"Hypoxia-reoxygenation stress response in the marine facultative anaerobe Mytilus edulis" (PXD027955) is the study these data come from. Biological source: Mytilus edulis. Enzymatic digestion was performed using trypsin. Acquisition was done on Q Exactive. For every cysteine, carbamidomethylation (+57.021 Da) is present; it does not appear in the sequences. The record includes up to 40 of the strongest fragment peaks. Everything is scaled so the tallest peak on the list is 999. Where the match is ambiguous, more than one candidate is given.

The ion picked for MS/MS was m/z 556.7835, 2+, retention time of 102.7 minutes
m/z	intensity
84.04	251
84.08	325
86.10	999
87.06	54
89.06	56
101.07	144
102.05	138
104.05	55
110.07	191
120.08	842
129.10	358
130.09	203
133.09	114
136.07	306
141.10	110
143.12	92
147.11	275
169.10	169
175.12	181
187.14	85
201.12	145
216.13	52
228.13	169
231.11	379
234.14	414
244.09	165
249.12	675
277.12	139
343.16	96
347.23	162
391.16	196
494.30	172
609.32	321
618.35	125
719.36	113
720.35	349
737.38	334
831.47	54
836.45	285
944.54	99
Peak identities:
147.11 → y1 +K
234.14 → y2 +S
347.23 → y3 +L
494.30 → y4 +F
609.32 → y5 +D
737.38 → y6 +Q
836.45 → y7 +V
277.12 → b2 +EF
129.10 → y1-H2O
130.09 → y1-NH3
216.13 → y2-H2O
719.36 → y6-H2O
720.35 → y6-NH3
102.05 → a1
249.12 → a2
201.12 → internal LS
228.13 → internal VQ
244.09 → internal QD
343.16 → internal VQD
391.16 → internal QDF
84.04 → Imm-E-H2O
84.08 → Imm-K-NH3
86.10 → Imm-L/I
101.07 → Imm-Q
120.08 → Imm-F
First choice: EFVQDFLSK [very high]
Modified residues: none | Chemical formula: C52H77N11O16 | Mass error: -2.3 ppm | Matched intensity: 78% | Backbone bonds with an ion: 7 of 8 | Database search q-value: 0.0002 | Neutral mass: 1111.552 Da | Order not shown by the fragments: E1-F2